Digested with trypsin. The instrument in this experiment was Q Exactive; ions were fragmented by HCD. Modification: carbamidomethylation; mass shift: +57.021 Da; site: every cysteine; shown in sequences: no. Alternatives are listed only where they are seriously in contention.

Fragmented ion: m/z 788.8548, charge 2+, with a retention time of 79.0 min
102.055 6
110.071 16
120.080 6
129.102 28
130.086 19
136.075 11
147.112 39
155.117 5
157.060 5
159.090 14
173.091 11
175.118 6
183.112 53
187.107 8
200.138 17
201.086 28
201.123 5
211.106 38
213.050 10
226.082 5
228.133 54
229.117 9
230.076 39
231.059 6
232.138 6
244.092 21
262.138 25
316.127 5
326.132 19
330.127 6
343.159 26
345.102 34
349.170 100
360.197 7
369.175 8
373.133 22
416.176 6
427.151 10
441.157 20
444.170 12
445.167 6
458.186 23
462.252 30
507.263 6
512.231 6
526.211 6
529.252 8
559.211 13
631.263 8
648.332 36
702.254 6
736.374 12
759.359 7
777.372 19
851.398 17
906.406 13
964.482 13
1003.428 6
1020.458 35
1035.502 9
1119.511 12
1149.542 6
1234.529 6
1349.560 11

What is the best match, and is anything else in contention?
LNDDVNEEWISDK (0.99)

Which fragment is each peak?
m/z 102.055: immonium E
m/z 129.102: y1-H2O
m/z 130.086: y1-NH3
m/z 147.112: y1
m/z 159.090: immonium W
m/z 183.112: internal IS-H2O
m/z 200.138: a2
m/z 201.123: internal IS
m/z 211.106: b2-NH3
m/z 226.082: internal NE-H2O
m/z 228.133: b2
m/z 230.076: internal ND
m/z 231.059: internal DD
m/z 244.092: internal NE
m/z 262.138: y2
m/z 316.127: internal EW
m/z 326.132: b3-NH3
m/z 330.127: internal DDV
m/z 343.159: b3
m/z 345.102: internal NDD
m/z 349.170: y3
m/z 373.133: internal NEE
m/z 441.157: b4-NH3
m/z 444.170: internal NDDV
m/z 445.167: internal EEW
m/z 458.186: b4
m/z 462.252: y4
m/z 559.211: internal NEEW
m/z 648.332: y5
m/z 759.359: y6-H2O
m/z 777.372: y6
m/z 906.406: y7
m/z 1003.428: y8-NH3
m/z 1020.458: y8

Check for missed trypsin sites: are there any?
Missed cleavages: none.